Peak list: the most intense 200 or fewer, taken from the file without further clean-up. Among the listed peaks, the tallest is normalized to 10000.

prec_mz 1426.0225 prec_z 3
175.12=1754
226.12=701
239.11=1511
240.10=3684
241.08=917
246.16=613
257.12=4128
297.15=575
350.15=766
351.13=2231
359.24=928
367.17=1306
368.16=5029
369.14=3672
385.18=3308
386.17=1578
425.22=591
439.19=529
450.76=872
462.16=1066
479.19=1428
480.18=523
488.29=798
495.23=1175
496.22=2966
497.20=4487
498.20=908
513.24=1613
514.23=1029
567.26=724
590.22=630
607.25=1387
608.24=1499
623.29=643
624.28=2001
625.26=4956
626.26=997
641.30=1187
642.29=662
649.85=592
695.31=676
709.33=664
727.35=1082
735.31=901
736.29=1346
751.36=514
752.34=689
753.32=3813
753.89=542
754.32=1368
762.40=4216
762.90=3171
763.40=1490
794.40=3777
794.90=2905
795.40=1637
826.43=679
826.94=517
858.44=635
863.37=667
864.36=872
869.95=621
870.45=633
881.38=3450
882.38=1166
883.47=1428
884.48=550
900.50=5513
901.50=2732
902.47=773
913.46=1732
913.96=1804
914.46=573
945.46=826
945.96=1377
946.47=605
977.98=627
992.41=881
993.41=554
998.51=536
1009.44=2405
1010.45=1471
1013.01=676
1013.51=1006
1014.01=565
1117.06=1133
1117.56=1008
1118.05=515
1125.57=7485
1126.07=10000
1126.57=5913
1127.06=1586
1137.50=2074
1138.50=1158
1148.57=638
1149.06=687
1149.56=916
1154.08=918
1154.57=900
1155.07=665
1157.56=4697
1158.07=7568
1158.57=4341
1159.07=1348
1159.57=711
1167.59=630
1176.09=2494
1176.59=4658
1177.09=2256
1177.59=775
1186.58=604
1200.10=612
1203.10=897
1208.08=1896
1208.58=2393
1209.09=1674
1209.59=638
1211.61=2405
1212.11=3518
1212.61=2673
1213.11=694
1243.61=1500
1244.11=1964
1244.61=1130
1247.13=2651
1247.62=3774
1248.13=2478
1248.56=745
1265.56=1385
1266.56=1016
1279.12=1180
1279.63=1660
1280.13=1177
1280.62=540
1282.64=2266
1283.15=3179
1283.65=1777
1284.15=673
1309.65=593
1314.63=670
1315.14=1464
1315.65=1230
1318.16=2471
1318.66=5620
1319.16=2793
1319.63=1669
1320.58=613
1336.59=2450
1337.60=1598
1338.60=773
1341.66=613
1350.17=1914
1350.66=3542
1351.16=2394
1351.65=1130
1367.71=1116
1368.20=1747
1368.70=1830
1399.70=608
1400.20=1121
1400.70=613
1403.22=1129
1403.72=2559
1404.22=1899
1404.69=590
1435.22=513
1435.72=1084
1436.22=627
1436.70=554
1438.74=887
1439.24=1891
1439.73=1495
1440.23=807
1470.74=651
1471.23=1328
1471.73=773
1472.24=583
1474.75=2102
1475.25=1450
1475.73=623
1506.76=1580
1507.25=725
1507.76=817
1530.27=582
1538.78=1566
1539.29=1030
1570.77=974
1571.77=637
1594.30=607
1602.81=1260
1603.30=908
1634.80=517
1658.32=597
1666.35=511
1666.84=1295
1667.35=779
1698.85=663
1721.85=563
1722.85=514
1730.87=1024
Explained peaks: 175.12 -> y1 +R; 246.16 -> y2 +A; 359.24 -> y3 +L; 488.29 -> y4 +E; 900.50 -> y7 +QQR; 450.76 -> y7(2+); 794.40 -> y13(2+); 858.44 -> y14(2+) +Q; 945.46 -> y16(2+) +SS; 1157.56 -> y20(2+); 1208.08 -> y21(2+) +T; 1243.61 -> y22(2+) +A; 1279.12 -> y23(2+) +A; 1314.63 -> y24(2+) +A; 1350.17 -> y25(2+) +A; 1399.70 -> y26(2+) +V; 1435.22 -> y27(2+) +A; 1470.74 -> y28(2+) +A; 241.08 -> b2 +[-17.0265]-QE; 369.14 -> b3 +Q; 497.20 -> b4 +Q; 625.26 -> b5 +Q; 753.32 -> b6 +Q; 881.38 -> b7 +Q; 1009.44 -> b8 +Q; 1137.50 -> b9 +Q; 1265.56 -> b10 +Q; 1336.59 -> b11 +A; 883.47 -> y7-NH3; 998.51 -> y8-NH3; 1570.77 -> y13-NH3; 762.40 -> y13-CH4SO(2+); 1698.85 -> y14-NH3; 826.43 -> y14-CH4SO(2+); 913.46 -> y16-CH4SO(2+); 1125.57 -> y20-CH4SO(2+); 1148.57 -> y20-H2O(2+); 1176.09 -> y21-CH4SO(2+); 1211.61 -> y22-CH4SO(2+); 1247.13 -> y23-CH4SO(2+); 1282.64 -> y24-CH4SO(2+); 1318.16 -> y25-CH4SO(2+); 1341.66 -> y25-NH3(2+); 1367.71 -> y26-CH4SO(2+); 1403.22 -> y27-CH4SO(2+); 1438.74 -> y28-CH4SO(2+); 351.13 -> b3-H2O; 479.19 -> b4-H2O; 607.25 -> b5-H2O; 608.24 -> b5-NH3; 735.31 -> b6-H2O; 736.29 -> b6-NH3; 863.37 -> b7-H2O; 864.36 -> b7-NH3; 992.41 -> b8-NH3; 1404.69 -> p-CH4SO(3+); 368.16 -> internal-EQQ-H2O; 385.18 -> internal-QQQ; 386.17 -> internal-EQQ; 425.22 -> internal-PQAQ; 513.24 -> internal-QQQQ; 498.20 -> b4 M+1; 626.26 -> b5 M+1; 754.32 -> b6 M+1; 762.90 -> y13-CH4SO(2+) M+1; 763.40 -> y13-CH4SO(2+) M+2; 794.90 -> y13(2+) M+1; 795.40 -> y13(2+) M+2; 826.94 -> y14-CH4SO(2+) M+1; 882.38 -> b7 M+1; 884.48 -> y7-NH3 M+1; 901.50 -> y7 M+1; 913.96 -> y16-CH4SO(2+) M+1; 914.46 -> y16-CH4SO(2+) M+2; 945.96 -> y16(2+) M+1; 946.47 -> y16(2+) M+2; 993.41 -> b8-NH3 M+1; 1010.45 -> b8 M+1; 1126.07 -> y20-CH4SO(2+) M+1; 1126.57 -> y20-CH4SO(2+) M+2; 1127.06 -> y20-CH4SO(2+) M+3; 1138.50 -> b9 M+1; 1158.07 -> y20(2+) M+1; 1158.57 -> y20(2+) M+2; 1159.07 -> y20(2+) M+3; 1176.59 -> y21-CH4SO(2+) M+1; 1177.09 -> y21-CH4SO(2+) M+2; 1177.59 -> y21-CH4SO(2+) M+3; 1208.58 -> y21(2+) M+1; 1209.09 -> y21(2+) M+2; 1209.59 -> y21(2+) M+3; 1212.11 -> y22-CH4SO(2+) M+1; 1212.61 -> y22-CH4SO(2+) M+2; 1213.11 -> y22-CH4SO(2+) M+3; 1244.11 -> y22(2+) M+1; 1244.61 -> y22(2+) M+2; 1247.62 -> y23-CH4SO(2+) M+1; 1248.13 -> y23-CH4SO(2+) M+2; 1266.56 -> b10 M+1; 1279.63 -> y23(2+) M+1; 1280.13 -> y23(2+) M+2; 1283.15 -> y24-CH4SO(2+) M+1; 1283.65 -> y24-CH4SO(2+) M+2; 1284.15 -> y24-CH4SO(2+) M+3; 1315.14 -> y24(2+) M+1; 1315.65 -> y24(2+) M+2; 1318.66 -> y25-CH4SO(2+) M+1; 1319.16 -> y25-CH4SO(2+) M+2; 1337.60 -> b11 M+1; 1338.60 -> b11 M+2; 1350.66 -> y25(2+) M+1; 1351.16 -> y25(2+) M+2; 1351.65 -> y25(2+) M+3; 1368.20 -> y26-CH4SO(2+) M+1; 1368.70 -> y26-CH4SO(2+) M+2; 1400.20 -> y26(2+) M+1; 1400.70 -> y26(2+) M+2; 1403.72 -> y27-CH4SO(2+) M+1; 1404.22 -> y27-CH4SO(2+) M+2; 1435.72 -> y27(2+) M+1; 1436.22 -> y27(2+) M+2; 1439.24 -> y28-CH4SO(2+) M+1; 1439.73 -> y28-CH4SO(2+) M+2; 1440.23 -> y28-CH4SO(2+) M+3; 1471.23 -> y28(2+) M+1; 1471.73 -> y28(2+) M+2; 1472.24 -> y28(2+) M+3; 1571.77 -> y13-NH3 M+1
Proposed sequence: [-17.0265]-QEQQQQQQQQAAAVAAAATPQAQSSQPQSM[+15.9949]LDQQRELAR 99%
Mods: cyclisation to pyroglutamate on the N-terminus and oxidation on M30 | Molecular formula: C173H283N59O66S | Calculated mass: 4275.0323 Da | Backbone bonds with an ion: 26 of 38 | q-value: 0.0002 | Source protein: Bromodomain-containing protein 4 (BRD4, O60885) | Species: Homo sapiens | Neutral mass: 4275.046 Da | Order not shown by the fragments: Q1-E2, P20-Q23, P27-D32, Q33-R35

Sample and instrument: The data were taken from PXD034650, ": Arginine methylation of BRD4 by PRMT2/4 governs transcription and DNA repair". Biological source: Homo sapiens. Conditions of this sample: strain: HEK293T; material: Myc-BRD4 immunoprecipitate gel band; genotype: overexpression of Myc-BRD4. Digestion enzyme: trypsin. For these measurements the instrument was Orbitrap Fusion Lumos and fragmentation was done by HCD.